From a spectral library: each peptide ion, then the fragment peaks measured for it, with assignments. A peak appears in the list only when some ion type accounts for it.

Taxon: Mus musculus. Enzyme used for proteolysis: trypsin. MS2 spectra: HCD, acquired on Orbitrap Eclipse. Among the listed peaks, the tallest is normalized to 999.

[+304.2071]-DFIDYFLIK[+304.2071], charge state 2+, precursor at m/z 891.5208
(795.421 999) (b4+)
(420.242 692) (b1+)
(451.320 579) (y1+)
(958.484 443) (b5+)
(567.310 377) (b2+)
(1105.552 368) (b6+)
(680.394 233) (b3+)
(564.404 231) (y2+)
(1218.637 177) (b7+)
(1077.559 167) (a6+)
(930.489 161) (a5+)
(305.215 152) (tag ion)
(539.315 150) (a2+)
(677.488 147) (y3+)
(120.081 141) (immonium F)
(136.076 95) (immonium Y)
(652.400 93) (a3+)
(987.621 91) (y5+)
(426.166 88) (internal DYF)
(539.250 82) (internal FIDY)
(824.557 76) (y4+)
(311.139 69) (internal YF)
(376.187 68) (internal FID)
(261.160 54) (internal FI)
(1190.642 45) (a7+)
(251.103 45) (internal DY-CO)
(1331.722 44) (b8+)
(233.165 44) (internal FI-CO)
(1102.646 43) (y6+)
(283.144 41) (internal YF-CO)
(279.097 40) (internal DY)
(424.223 35) (internal YFL)
Confidence: 99%

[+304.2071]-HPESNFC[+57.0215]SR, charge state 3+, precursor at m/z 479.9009
(442.274 999) (b1+)
(414.279 771) (a1+)
(770.325 762) (y6+)
(899.368 462) (y7+)
(199.108 388) (internal PE-CO)
(305.215 318) (tag ion)
(110.071 283) (immonium H)
(996.420 263) (y8+)
(227.103 201) (internal PE)
(569.251 197) (y4+)
(881.357 179) (y7-H2O+)
(683.294 168) (y5+)
(175.119 157) (y1+)
(422.182 138) (y3+)
(405.156 127) (y3-NH3+)
(221.641 122) (b1++)
(120.081 104) (immonium F)
(262.151 94) (y2+)
(202.082 87) (internal SN)
(349.151 81) (internal SNF)
(666.267 71) (y5-NH3+)
(334.688 71) (b3++)
(314.135 66) (internal PES)
(158.092 66) (y1-NH3+)
(753.300 58) (y6-NH3+)
(245.125 50) (y2-NH3+)
(752.315 49) (y6-H2O+)
(552.224 46) (y4-NH3+)
(308.107 45) (internal FC[+57.0215])
Confidence: 99%